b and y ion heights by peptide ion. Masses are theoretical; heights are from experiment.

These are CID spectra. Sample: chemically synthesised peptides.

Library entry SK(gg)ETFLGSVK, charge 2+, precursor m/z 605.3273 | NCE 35
246.18	30	y2
330.18	210	b2
333.21	50	y3
390.23	230	y4
459.22	210	b3
503.32	170	y5
532.27	10	b9 2+
560.27	70	b4
561.81	140	y9 2+
650.39	170	y6
707.34	80	b5
751.43	460	y7
820.42	130	b6
877.44	40	b7
880.48	999	y8
964.47	40	b8
1063.54	80	b9

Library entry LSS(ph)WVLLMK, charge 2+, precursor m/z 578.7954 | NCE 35
201.12	230	b2
252.66	40	y4 2+
278.15	559	y2
302.20	40	y5 2+
368.12	210	b3
391.24	649	y3
395.24	360	y6 2+
478.74	150	y7 2+
504.32	999	y4
522.25	559	y8 2+
554.20	290	b4
603.39	619	y5
653.27	90	b5
766.35	110	b6
789.47	629	y6
879.44	150	b7
956.47	609	y7
1010.48	280	b8
1043.50	240	y8

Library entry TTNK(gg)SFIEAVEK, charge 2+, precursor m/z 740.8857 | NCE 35
276.16	80	y2
317.15	10	b3
375.22	90	y3
397.20	40	b6 2+
418.23	20	y7 2+
446.26	250	y4
453.74	40	b7 2+
461.75	20	y8 2+
518.26	330	b8 2+
553.78	40	b9 2+
559.28	290	b4
575.30	340	y5
582.82	120	y9 2+
603.31	40	b10 2+
639.84	999	y10 2+
646.32	90	b5
667.83	60	b11 2+
688.39	330	y6
690.36	180	y11 2+
793.38	100	b6
835.46	320	y7
906.47	170	b7
922.49	899	y8
1035.51	100	b8
1106.55	110	b9
1164.63	180	y9
1205.62	190	b10
1278.67	70	y10
1334.66	80	b11

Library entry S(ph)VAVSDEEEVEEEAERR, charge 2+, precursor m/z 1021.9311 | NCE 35
331.22	90	y2
460.26	20	y3
509.25	40	y8 2+
531.30	80	y4
573.77	70	y9 2+
638.29	120	y10 2+
660.34	80	y5
702.82	999	y11 2+
760.33	110	y12 2+
789.38	140	y6
803.84	509	y13 2+
853.38	370	y14 2+
888.90	959	y15 2+
918.43	70	y7
934.88	20	b16 2+
938.43	869	y16 2+
1146.54	50	y9
1275.58	30	y10
1404.62	20	y11
1868.74	20	b16

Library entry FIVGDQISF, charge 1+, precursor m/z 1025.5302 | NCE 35
360.23	10	b3
417.25	20	b4
494.26	80	y4
532.28	80	b5
609.29	10	y5
660.34	210	b6
666.31	80	y6
765.38	460	y7
773.42	999	b7
860.45	689	b8
878.46	40	y8

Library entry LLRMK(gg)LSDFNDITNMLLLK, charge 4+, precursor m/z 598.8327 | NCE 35
227.18	10	b2
260.20	30	y2
366.23	20	y6 2+
373.28	40	y3
378.73	20	b5 2+
416.75	120	y7 2+
435.27	50	b6 2+
473.29	30	y8 2+
478.79	30	b7 2+
483.25	140	b11 3+
486.36	80	y4
514.32	40	b4
520.94	140	b12 3+
530.81	20	y9 2+
536.30	30	b8 2+
554.63	210	b13 3+
587.83	30	y10 2+
592.64	20	b14 3+
609.84	30	b9 2+
617.41	50	y5
636.32	40	b15 3+
661.36	10	y11 2+
666.86	50	b10 2+
670.68	20	y16 3+
674.02	40	b16 3+
711.71	90	b17 3+
718.88	10	y12 2+
722.72	10	y17 3+
724.37	999	b11 2+
731.45	150	y6
749.41	50	b18 3+
760.41	20	y18 3+
762.39	10	y13 2+
780.91	320	b12 2+
831.44	50	b13 2+
832.50	410	y7
888.46	60	b14 2+
953.98	50	b15 2+
1010.52	40	b16 2+
1067.06	20	b17 2+

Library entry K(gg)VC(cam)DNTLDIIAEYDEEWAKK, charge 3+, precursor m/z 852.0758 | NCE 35
275.21	20	y2
342.21	100	b2
346.24	20	y3
395.71	10	y6 2+
502.24	40	b3
530.74	120	b8 2+
532.32	70	y4
534.75	50	y8 2+
587.28	70	b9 2+
599.27	30	y9 2+
617.27	60	b4
634.79	100	y10 2+
643.82	30	b10 2+
661.37	40	y5
679.34	10	b11 2+
691.34	70	y11 2+
731.31	40	b5
743.86	20	b12 2+
747.88	80	y12 2+
790.41	120	y6
805.39	40	y13 2+
832.36	70	b6
882.91	10	b14 2+
905.44	110	y7
912.46	50	y15 2+
945.45	30	b7
947.43	20	b15 2+
969.48	80	y16 2+
1011.95	10	b16 2+
1026.99	170	y17 2+
1060.47	130	b8
1068.50	160	y8
1104.99	10	b17 2+
1107.01	999	y18 2+
1140.51	30	b18 2+
1156.54	120	y19 2+
1173.56	120	b9
1197.54	120	y9
1204.56	20	b19 2+
1268.58	200	y10
1286.64	50	b10
1357.68	20	b11
1381.66	70	y11
1486.72	10	b12
1494.75	10	y12
1609.77	10	y13

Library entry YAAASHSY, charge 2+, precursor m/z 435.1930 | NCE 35
182.08	20	y1
235.11	529	b2
269.11	30	y2
306.14	140	b3
318.14	20	y6 2+
344.66	20	b7 2+
353.66	20	y7 2+
377.18	60	b4
406.17	10	y3
493.20	130	y4
564.24	200	y5
601.27	20	b6
635.28	999	y6
688.30	20	b7
706.32	80	y7

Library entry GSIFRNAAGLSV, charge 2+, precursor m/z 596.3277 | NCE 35
205.12	290	y2
258.14	30	b3
318.20	30	y3
375.22	50	y4
394.22	10	y8 2+
409.22	20	b8 2+
437.73	130	b9 2+
446.26	70	y5
467.76	20	y9 2+
494.27	430	b10 2+
517.30	60	y6
524.30	330	y10 2+
537.79	759	b11 2+
561.31	70	b5
567.82	70	y11 2+
631.34	20	y7
675.36	40	b6
746.39	160	b7
787.44	60	y8
817.43	360	b8
874.45	220	b9
934.51	10	y9
987.54	999	b10
1074.57	30	b11

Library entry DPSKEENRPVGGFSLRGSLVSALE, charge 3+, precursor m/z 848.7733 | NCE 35
261.14	33	y2
419.21	33	y4
478.73	17	b8 2+
668.37	33	y13 2+
686.30	50	b6
718.40	166	y7
746.41	17	y15 2+
750.86	100	b14 2+
775.42	133	y8
794.94	33	y16 2+
800.34	816	b7
807.40	33	b15 2+
885.45	33	b16 2+
930.01	100	y18 2+
931.52	50	y9
956.44	67	b8
957.48	67	b18 2+
994.53	83	y19 2+
1014.02	50	b19 2+
1044.60	17	y10
1059.05	250	y20 2+
1063.55	250	b20 2+
1107.07	100	b21 2+
1123.10	100	y21 2+
1131.64	33	y11
1142.59	999	b22 2+
1166.62	67	y22 2+
1199.13	316	b23 2+

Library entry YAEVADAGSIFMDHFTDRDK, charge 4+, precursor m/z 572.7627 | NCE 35
235.11	215	b2
364.15	89	b3
391.20	13	y6 2+
418.24	38	y3
437.86	89	y10 3+
459.73	63	y7 2+
463.22	89	b4
475.56	164	y11 3+
504.57	114	y12 3+
517.24	63	y8 2+
523.58	114	y13 3+
533.27	38	y4
534.26	63	b5
547.26	126	y14 3+
582.76	89	y9 2+
585.60	63	y15 3+
609.28	164	y16 3+
642.30	202	y17 3+
649.28	164	b6
656.29	999	y10 2+
676.30	25	b18 3+
708.99	76	y19 3+
712.84	329	y11 2+
720.32	215	b7
754.33	13	b14 2+
756.35	202	y12 2+
777.34	114	b8
784.86	480	y13 2+
820.38	152	y14 2+
864.37	76	b9
877.89	152	y15 2+
913.41	152	y16 2+
918.44	13	y7
962.95	38	y17 2+